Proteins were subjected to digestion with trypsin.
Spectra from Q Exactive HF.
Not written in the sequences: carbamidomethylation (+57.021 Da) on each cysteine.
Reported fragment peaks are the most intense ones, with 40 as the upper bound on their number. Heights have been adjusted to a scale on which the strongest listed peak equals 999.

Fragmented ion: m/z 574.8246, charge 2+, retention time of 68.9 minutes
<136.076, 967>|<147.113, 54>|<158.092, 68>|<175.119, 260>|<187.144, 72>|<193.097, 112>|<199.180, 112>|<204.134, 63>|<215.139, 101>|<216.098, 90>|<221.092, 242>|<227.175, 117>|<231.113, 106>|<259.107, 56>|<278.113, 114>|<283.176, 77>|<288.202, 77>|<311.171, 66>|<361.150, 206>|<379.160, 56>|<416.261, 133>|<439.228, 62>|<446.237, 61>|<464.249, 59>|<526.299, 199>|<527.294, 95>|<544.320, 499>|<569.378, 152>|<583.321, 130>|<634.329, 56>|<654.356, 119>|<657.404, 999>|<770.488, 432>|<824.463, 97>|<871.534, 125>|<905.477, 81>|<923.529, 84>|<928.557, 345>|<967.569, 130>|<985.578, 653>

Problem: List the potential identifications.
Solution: YGGTILQQLR
ID confidence: 99%

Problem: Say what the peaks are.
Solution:
y5	657.404
imm(Y)	136.076
y9	985.578
y4	544.320
y6	770.488
y8	928.557
y1	175.119
b2	221.092
b4-H2O	361.150
y3	416.261
y9-H2O	967.569
y7	871.534
b3	278.113
a2	193.097
internal-TI	215.139
y4-NH3	527.294
internal-GGT	216.098
y2	288.202
internal-TI-CO	187.144
y1-NH3	158.092
b4	379.160
Probable co-eluting peptide: LLVGLAGPPGAGK, charge 2, m/z 575.35; its peaks: y1 147.113, y2 204.134, b2 227.175, y6 526.299, y7 583.321, y8 654.356, y10 824.463, y11 923.529